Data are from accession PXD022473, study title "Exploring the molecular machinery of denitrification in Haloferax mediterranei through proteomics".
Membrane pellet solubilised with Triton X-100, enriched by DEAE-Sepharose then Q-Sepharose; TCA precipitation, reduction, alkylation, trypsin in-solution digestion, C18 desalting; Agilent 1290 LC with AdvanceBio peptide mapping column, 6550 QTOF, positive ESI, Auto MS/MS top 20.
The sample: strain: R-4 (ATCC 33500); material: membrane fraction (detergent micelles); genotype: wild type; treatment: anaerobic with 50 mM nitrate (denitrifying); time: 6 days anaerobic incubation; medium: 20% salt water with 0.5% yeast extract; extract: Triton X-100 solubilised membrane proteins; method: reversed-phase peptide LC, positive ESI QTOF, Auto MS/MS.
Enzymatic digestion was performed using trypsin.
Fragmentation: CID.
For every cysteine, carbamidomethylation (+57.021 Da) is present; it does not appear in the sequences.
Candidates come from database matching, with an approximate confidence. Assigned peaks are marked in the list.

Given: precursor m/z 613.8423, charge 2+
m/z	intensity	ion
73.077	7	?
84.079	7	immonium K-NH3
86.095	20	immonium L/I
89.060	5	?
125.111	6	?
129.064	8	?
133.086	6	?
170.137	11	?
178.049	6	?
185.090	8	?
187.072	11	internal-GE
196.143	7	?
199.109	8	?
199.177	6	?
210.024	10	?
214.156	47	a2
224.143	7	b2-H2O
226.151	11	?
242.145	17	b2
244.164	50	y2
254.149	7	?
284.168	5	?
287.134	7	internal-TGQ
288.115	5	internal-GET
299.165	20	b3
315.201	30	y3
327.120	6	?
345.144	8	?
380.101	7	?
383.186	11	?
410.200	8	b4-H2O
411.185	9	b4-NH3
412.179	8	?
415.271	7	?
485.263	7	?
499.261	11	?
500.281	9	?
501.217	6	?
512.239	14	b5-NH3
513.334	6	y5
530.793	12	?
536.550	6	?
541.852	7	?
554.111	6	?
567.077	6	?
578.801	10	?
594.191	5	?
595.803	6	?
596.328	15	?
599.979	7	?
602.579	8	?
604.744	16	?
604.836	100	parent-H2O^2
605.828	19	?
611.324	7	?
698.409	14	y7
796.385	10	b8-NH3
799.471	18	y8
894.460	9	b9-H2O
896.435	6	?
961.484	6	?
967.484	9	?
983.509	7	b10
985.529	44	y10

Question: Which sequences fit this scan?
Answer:
* QIGETGQVVAPK - very high

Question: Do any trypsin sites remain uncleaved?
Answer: It has none.

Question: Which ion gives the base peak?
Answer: The signal at m/z 604.836 corresponds to parent-H2O^2, namely the whole peptide after loss of water.

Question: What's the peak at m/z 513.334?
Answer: The peak at m/z 513.334 is y5: the last 5 residues (VVAPK), charge 1+.

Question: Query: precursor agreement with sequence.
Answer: By calculation the m/z is 613.8406, which means an error of +2.8 ppm.